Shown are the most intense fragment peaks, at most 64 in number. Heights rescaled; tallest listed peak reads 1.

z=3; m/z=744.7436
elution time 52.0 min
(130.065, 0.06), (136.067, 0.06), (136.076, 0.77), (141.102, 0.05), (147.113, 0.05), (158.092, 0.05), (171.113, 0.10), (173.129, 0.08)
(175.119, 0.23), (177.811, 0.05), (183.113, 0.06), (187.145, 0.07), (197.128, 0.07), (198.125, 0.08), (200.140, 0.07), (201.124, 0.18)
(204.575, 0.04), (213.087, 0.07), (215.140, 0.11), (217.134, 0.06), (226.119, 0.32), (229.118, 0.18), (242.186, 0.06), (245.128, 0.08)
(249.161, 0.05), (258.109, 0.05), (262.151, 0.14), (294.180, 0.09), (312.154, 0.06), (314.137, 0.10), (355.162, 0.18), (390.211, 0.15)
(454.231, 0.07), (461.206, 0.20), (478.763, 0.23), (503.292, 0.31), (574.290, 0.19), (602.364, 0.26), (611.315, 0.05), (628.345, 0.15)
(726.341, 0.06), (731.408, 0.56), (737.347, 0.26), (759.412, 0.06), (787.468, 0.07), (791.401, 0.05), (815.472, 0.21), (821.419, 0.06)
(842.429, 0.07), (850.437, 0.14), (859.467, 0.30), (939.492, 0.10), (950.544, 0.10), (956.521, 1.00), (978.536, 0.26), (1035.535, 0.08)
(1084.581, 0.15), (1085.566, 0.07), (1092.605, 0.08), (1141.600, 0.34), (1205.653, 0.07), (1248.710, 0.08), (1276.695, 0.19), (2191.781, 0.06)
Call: KIPFTDIYIGGAPQEVLQSR 99%
Formula: C102H162N26O30
Calculated monoisotopic mass: 2231.1950 Da
Mass error: +6.2 ppm
Bonds covered: 15 of 19
Protein match: Laminin subunit alpha-4 (Lama4, P97927)
Position in protein: 1162-1181
Organism: Mus musculus
Measured neutral mass: 2231.209 Da
Residues whose order the peaks leave open: K1-I2, P3-T5, D6-I7
Matched peaks:
- imm(Y), 136.076
- y1-NH3+, 158.092
- int(IG), 171.113
- y1+, 175.119
- int(PQ-CO), 198.125
- int(DI-CO), 201.124
- int(PQ), 226.119
- int(DI), 229.118
- b2+, 242.186
- y2-NH3+, 245.128
- int(QE), 258.109
- y2+, 262.151
- b5++, 294.180
- int(PQE), 355.162
- y3+, 390.211
- int(PQEV), 454.231
- int(PFTD), 461.206
- y8++, 478.763
- y4+, 503.292
- int(PFTDI), 574.290
- y5+, 602.364
- y6+, 731.408
- int(PFTDIY), 737.347
- a7+, 787.468
- b7+, 815.472
- y7-NH3+, 842.429
- y7+, 859.467
- y8-NH3+, 939.492
- a8+, 950.544
- y8+, 956.521
- b8+, 978.536
- y10+, 1084.581
- y11+, 1141.600
- b11+, 1205.653
- a12+, 1248.710
- b12+, 1276.695

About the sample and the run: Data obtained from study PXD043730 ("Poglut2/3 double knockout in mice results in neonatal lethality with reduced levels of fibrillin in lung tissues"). The biological material was derived from Mus musculus. Cleaved with trypsin. Acquisition details: instrument Q Exactive, fragmentation HCD.